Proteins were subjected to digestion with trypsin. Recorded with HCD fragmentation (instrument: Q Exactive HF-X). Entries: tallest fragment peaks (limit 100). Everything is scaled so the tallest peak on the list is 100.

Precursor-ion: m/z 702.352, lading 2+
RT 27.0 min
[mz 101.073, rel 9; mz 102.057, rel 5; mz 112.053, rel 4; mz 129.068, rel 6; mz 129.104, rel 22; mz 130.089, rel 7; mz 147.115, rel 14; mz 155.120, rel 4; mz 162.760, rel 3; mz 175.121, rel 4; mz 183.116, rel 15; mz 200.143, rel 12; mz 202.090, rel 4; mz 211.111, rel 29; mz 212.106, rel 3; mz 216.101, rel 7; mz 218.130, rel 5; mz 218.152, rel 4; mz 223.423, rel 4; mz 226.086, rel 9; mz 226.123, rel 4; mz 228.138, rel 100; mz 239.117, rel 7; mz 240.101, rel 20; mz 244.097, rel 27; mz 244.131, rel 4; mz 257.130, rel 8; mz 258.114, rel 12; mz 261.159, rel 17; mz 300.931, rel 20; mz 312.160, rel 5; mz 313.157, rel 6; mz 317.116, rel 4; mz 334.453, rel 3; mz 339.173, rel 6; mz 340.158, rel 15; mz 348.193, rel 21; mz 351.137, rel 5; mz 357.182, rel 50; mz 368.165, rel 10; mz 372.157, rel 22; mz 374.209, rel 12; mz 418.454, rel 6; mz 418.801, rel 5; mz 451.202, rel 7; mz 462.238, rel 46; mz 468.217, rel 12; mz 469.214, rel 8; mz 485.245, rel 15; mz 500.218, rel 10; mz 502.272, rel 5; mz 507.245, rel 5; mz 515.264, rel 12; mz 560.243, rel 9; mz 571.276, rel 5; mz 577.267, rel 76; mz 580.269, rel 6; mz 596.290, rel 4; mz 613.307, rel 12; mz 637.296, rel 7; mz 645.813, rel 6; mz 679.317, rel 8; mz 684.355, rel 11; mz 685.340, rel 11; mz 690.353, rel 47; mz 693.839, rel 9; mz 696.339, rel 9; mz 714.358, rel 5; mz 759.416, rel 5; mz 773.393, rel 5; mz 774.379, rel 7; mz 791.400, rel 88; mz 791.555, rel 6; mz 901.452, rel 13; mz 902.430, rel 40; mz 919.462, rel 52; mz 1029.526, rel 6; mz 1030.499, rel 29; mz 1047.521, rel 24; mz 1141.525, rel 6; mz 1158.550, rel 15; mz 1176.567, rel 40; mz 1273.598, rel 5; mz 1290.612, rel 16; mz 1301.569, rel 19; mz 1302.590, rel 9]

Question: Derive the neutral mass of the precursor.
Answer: The value is 1402.689 Da, the product of (m/z − 1.00728) and 2.

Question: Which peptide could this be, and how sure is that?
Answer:
1) INEQQTIDNSNK - near certain

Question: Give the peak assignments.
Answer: 147.115 = y1 +K | 261.159 = y2 +N | 348.193 = y3 +S | 462.238 = y4 +N | 577.267 = y5 +D | 690.353 = y6 +I | 791.400 = y7 +T | 919.462 = y8 +Q | 1047.521 = y9 +Q | 1176.567 = y10 +E | 1290.612 = y11 +N | 645.813 = y11++ | 228.138 = b2 +IN | 357.182 = b3 +E | 485.245 = b4 +Q | 613.307 = b5 +Q | 714.358 = b6 +T | 129.104 = y1-H2O | 130.089 = y1-NH3 | 244.131 = y2-NH3 | 560.243 = y5-NH3 | 773.393 = y7-H2O | 774.379 = y7-NH3 | 901.452 = y8-H2O | 902.430 = y8-NH3 | 1030.499 = y9-NH3 | 515.264 = y9-H2O++ | 1158.550 = y10-H2O | 580.269 = y10-NH3++ | 637.296 = y11-NH3++ | 211.111 = b2-NH3 | 339.173 = b3-H2O | 340.158 = b3-NH3 | 468.217 = b4-NH3 | 696.339 = b6-H2O | 200.143 = a2 | 693.839 = precursor-NH3++ | 216.101 = internal-NE-CO | 226.086 = internal-NE-H2O | 240.101 = internal-EQ-H2O | 244.097 = internal-NE | 257.130 = internal-QQ | 258.114 = internal-EQ | 317.116 = internal-DNS | 372.157 = internal-NEQ | 500.218 = internal-NEQQ | 101.073 = imm Q | 102.057 = imm E

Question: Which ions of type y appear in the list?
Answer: y1, y2, y3, y4, y5, y6, y7, y8, y9, y10 and y11.

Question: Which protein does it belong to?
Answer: DUF4430 domain-containing protein (CNY62_07700, A0A1D2LEV9, Brochothrix thermosphacta), residues 118 to 129; it is shared, with other genes numbering 1.

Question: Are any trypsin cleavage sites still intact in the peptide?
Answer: Count: 0.